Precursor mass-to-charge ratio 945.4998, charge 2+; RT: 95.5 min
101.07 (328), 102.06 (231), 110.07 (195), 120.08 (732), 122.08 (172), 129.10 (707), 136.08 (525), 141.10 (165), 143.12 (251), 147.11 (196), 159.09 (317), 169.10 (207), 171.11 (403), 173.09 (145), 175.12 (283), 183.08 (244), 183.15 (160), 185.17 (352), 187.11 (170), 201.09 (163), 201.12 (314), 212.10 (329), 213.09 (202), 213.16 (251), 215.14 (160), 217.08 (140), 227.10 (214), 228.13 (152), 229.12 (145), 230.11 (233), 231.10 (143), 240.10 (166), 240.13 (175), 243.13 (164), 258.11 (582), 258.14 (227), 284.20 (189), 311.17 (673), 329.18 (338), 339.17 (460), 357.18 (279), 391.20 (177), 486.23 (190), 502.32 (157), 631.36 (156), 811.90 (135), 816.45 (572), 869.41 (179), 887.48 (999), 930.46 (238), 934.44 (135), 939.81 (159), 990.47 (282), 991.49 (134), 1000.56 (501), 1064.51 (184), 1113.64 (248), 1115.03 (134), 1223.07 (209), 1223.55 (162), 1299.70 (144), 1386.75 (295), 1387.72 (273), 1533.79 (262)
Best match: EAGVFSDALIAGQELLEK 99%
Modifications: none
Theoretical neutral mass: 1888.9782 Da
Mass error: +3.6 ppm
Share of listed intensity explained: 51%
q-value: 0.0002
Order not fixed by the main ion series: E1-A2, D7-A8, G12-Q13, L15-E17
Peak labels: {"147.11": "y1", "502.32": "y4", "631.36": "y5", "816.45": "y7", "887.48": "y8", "1000.56": "y9", "1113.64": "y10", "1299.70": "y12", "1386.75": "y13", "201.09": "b2", "258.11": "b3", "357.18": "b4", "129.10": "y1-18", "258.14": "y2-18", "183.08": "b2-18", "240.10": "b3-18", "339.17": "b4-18", "486.23": "b5-18", "102.06": "a1", "173.09": "a2", "230.11": "a3", "329.18": "a4", "215.14": "internal-EL-28", "228.13": "internal-AGV", "243.13": "internal-EL", "391.20": "internal-GVFS", "101.07": "immonium Q", "120.08": "immonium F"}

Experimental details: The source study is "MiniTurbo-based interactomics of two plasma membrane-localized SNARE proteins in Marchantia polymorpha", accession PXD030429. Sampled organism(s): Marchantia polymorpha. Digestion: trypsin. Fragmentation: HCD; instrument: Q Exactive.